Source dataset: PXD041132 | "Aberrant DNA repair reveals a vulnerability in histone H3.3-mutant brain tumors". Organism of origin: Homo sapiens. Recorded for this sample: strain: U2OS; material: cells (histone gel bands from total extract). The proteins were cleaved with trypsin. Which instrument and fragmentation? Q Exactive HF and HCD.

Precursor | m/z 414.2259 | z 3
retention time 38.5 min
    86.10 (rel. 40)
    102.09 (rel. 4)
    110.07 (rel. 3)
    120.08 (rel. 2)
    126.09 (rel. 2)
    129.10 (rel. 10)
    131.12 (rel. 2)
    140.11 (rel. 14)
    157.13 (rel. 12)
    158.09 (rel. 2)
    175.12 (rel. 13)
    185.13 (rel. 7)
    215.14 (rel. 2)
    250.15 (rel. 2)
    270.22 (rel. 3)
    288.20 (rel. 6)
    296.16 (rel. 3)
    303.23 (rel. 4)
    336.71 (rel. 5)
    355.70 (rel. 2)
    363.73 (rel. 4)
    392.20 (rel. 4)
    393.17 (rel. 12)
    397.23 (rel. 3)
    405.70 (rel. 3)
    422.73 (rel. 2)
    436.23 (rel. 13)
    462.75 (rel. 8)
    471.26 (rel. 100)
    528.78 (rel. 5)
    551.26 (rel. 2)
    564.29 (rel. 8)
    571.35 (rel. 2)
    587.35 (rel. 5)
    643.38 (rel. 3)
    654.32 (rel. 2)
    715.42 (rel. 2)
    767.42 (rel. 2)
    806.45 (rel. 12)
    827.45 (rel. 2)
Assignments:
mz,ion
175.12,y1
288.20,y2
336.71,y5²⁺
422.73,y7²⁺
471.26,y8²⁺
528.78,y9²⁺
564.29,y10²⁺
185.13,b2
158.09,y1-NH3
827.45,y7-NH3
462.75,y8-NH3²⁺
157.13,a2
654.32,int PGDREV
86.10,imm(L/I)
Candidate: LADPGDREVLR
Probability: 99%
Mods: none
Chemical formula: C52H89N17O18
Theoretical neutral mass: 1239.6571 Da
Error: -1.0 ppm
Share of listed intensity explained: 64%
Backbone bonds with an ion: 7 of 10
Source protein: Phospholipid scramblase 3 (PLSCR3, Q9NRY6)
Neutral mass: 1239.656 Da
Residues whose order the peaks leave open: G5-D6, R7-V9